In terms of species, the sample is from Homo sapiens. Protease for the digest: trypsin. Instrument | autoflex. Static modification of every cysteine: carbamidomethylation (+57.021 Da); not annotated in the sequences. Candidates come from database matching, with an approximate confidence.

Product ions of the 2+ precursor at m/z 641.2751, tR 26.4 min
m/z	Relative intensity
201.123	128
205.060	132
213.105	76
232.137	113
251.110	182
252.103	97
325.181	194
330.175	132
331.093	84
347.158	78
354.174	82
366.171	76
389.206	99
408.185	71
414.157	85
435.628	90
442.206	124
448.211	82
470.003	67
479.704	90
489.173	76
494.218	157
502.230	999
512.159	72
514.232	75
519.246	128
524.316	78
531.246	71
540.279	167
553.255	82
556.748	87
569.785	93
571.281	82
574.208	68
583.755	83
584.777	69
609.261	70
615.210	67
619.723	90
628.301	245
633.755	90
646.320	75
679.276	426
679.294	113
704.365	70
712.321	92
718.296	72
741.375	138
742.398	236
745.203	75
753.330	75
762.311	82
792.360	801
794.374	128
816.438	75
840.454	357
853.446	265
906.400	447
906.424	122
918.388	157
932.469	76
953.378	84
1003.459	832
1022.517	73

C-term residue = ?
That is arginine (R).

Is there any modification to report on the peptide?
No modification to report.

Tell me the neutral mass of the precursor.
From (m/z − 1.00728) × 2 we get 1280.536 Da.

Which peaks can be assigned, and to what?
448.211 (y4); 519.246 (y5); 679.276 (y6); 792.360 (y7); 906.400 (y8); 1003.459 (y9); 502.230 (y9²⁺)

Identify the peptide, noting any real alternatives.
{"DYPNICAGTDR": "secure"}

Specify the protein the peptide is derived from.
Uridine phosphorylase 1 (UPP1, Q16831), residues 84 to 94.

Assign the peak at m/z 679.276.
You are looking at y6 at m/z 679.276, which corresponds to the last 6 residues (CAGTDR), charge 1+.

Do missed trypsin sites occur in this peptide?
None were missed.